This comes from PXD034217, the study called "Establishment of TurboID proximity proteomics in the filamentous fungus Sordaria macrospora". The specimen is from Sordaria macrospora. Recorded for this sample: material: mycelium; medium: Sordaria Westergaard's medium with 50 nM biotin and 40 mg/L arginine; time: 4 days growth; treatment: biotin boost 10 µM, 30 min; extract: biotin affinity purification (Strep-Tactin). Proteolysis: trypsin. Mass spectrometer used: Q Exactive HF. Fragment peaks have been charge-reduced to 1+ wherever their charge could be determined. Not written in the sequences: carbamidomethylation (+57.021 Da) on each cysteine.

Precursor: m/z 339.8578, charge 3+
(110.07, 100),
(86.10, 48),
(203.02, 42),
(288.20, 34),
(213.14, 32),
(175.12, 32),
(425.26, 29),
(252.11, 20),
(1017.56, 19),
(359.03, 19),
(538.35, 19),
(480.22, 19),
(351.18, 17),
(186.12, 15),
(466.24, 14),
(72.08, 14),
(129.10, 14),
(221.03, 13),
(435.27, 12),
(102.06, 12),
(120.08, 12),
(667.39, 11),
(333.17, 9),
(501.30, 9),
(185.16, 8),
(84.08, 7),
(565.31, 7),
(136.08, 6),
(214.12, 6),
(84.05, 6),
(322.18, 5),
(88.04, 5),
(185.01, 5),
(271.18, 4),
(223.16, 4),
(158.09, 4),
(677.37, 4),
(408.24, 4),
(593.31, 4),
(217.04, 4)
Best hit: HNVELHIR, probability 99%
Mods: none
Chemical formula: C44H72N16O12
Calculated monoisotopic mass: 1016.5516 Da
Precursor error: +0.0 ppm
Bonds covered: 6 of 7
From protein: NmrA-like domain-containing protein (SMACR_05656, A0A8S8ZG92)
Residues: 142-149
Protein's organism: Sordaria macrospora
Matched peaks: 110.07 immonium H; 86.10 immonium L/I; 288.20 y_2+; 213.14 y_3++; 175.12 y_1+; 425.26 y_3+; 252.11 b_2+; 1017.56 parent+; 538.35 y_4+; 480.22 b_4+; 351.18 b_3+; 186.12 int NV-CO; 72.08 immonium V; 102.06 immonium E; 667.39 y_5+; 333.17 b_3-H2O+; 565.31 a_5+; 214.12 int NV; 84.05 immonium E-H2O; 271.18 y_2-NH3+; 158.09 y_1-NH3+; 408.24 y_3-NH3+; 593.31 b_5+